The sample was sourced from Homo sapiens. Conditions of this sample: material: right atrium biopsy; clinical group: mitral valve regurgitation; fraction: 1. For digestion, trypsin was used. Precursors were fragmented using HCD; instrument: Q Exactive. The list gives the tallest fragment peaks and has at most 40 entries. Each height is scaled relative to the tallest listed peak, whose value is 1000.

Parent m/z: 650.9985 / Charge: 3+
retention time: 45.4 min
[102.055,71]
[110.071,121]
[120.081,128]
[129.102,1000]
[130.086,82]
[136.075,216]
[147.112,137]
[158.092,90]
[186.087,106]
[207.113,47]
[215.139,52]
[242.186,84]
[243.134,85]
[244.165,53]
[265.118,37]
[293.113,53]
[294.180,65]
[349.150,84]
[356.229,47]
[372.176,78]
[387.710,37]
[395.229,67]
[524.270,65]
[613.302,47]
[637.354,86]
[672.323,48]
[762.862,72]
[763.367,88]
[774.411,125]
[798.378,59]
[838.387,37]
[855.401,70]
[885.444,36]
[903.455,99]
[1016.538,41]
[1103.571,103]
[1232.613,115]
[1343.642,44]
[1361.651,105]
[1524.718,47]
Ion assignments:
ion	m/z
y1	147.112
y2	294.180
y3	395.229
y4	524.270
y5	637.354
y6	774.411
y6 2+	387.710
y7	903.455
y8	1016.538
y9	1103.571
y10	1232.613
y11	1361.651
y12	1524.718
y12 2+	762.862
y13 2+	798.378
y14 2+	855.401
y15 3+	613.302
b2	242.186
b3	356.229
y1-H2O	129.102
y1-NH3	130.086
y7-H2O	885.444
y11-H2O	1343.642
y11-H2O 2+	672.323
internal-NA-CO	158.092
internal-NA	186.087
internal-LE-CO	215.139
internal-LE	243.134
internal-YE-CO	265.118
internal-YE	293.113
internal-NAY	349.150
E immonium	102.055
H immonium	110.071
F immonium	120.081
Y immonium	136.075
y12 2+ isotope	763.367
Peptide: LKNAYEESLEHLETFK
Confidence in the match: secure
Formula: C88H135N21O29 | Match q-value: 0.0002